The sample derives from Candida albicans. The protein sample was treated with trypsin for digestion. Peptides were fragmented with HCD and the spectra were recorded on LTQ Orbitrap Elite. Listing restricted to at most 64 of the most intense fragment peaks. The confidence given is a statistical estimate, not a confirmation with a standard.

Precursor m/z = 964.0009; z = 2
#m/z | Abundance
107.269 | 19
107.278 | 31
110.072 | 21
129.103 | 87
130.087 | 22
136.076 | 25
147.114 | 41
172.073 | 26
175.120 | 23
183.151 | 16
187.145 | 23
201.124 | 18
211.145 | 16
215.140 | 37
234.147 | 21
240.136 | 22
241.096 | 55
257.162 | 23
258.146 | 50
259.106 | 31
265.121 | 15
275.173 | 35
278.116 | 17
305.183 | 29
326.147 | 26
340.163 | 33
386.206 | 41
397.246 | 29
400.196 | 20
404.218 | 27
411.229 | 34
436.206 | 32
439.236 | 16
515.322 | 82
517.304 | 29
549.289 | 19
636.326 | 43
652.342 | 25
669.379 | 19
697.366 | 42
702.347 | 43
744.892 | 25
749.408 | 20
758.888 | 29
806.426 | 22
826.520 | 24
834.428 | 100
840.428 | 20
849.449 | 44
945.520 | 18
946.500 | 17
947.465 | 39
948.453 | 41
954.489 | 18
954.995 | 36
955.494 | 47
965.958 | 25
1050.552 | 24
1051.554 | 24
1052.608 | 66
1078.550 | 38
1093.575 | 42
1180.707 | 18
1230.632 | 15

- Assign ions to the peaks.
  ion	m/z
y1 +K	147.114
y3 +YT	411.229
y7	849.449
y9 +PF	1093.575
y10 +H	1230.632
b3 +ERN	400.196
b6 +PTV	697.366
b7 +H	834.428
b9 +PF	1078.550
b12^2 +PNN	702.347
b13^2 +I	758.888
b14^2 +Y	840.428
y1-18	129.103
y1-17	130.087
b11-18^2	636.326
a7	806.426
a9	1050.552
parent-18^2	954.995
parent-17^2	955.494
internal-PNN	326.147
internal-PNNI	439.236
imm(H)	110.072
imm(Y)	136.076
a9 isotope	1051.554

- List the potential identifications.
  ERNPTVHPFPNNIYTK
Reliability: confident, 99%
Could also be: none close

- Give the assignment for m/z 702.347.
  The ion b12^2 gives the peak at m/z 702.347; it corresponds to the first 12 residues (ERNPTVHPFPNN), charge 2+.

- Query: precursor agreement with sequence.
  theoretical_mz=963.9947; error=+6.5 ppm.

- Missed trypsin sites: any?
  1 (after R2).

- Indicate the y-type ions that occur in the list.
  y1, y3, y7, y9 and y10.